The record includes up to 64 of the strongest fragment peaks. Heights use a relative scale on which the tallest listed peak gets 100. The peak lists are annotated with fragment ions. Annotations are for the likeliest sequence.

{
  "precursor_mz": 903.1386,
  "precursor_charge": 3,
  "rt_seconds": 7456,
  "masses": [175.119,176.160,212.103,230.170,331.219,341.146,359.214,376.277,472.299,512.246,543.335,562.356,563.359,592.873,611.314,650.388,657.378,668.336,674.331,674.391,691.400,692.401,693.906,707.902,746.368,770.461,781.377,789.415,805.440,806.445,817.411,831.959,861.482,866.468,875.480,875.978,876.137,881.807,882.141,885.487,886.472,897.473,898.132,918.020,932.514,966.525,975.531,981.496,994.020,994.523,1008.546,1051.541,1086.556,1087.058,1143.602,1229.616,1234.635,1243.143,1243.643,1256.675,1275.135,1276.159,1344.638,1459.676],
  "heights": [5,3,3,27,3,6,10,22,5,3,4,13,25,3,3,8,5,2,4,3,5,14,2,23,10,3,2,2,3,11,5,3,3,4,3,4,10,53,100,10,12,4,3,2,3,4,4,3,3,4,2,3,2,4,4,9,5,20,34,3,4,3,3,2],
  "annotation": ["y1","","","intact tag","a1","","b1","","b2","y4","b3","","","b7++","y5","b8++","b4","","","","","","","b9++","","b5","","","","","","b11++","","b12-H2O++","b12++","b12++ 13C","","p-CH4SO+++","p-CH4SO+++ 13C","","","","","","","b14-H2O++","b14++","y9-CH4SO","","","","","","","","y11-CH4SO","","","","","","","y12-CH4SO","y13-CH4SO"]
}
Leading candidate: [TMT6plex]-ELANLGK[TMT6plex]DDFTSLSM[Oxidation]VSYSR
Confidence in the match: almost certain, 99%
PTMs: a TMT 6/10/11-plex tag on the N-terminus, a TMT 6/10/11-plex tag on K7 and oxidation on M15
Formula: C112[13C]8H193N27[15N]2O39S
Monoisotopic mass: 2706.3940 Da
Error: -0.0 ppm
Cleavages seen: 14 of 19
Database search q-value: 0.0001
Source protein: Vitamin D-binding protein (GC, A0ABI7XRM3)
Location: 31-50
Taxon: Felis catus
Residues whose order the peaks leave open: G6-K7, F10-T11, L13-S14, S17-S19

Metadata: Organism of origin: Felis catus. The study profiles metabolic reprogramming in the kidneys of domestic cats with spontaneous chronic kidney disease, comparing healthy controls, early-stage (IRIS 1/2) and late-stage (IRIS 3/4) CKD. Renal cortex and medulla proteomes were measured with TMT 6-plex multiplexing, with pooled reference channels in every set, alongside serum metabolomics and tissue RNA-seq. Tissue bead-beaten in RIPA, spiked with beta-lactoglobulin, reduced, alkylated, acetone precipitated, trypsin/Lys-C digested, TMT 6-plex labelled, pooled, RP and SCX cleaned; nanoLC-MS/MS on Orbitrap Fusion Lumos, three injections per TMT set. Recorded for this sample: material: kidney medulla. The protease used was trypsin. The mass spectrometer used for acquisition was Orbitrap Fusion Lumos.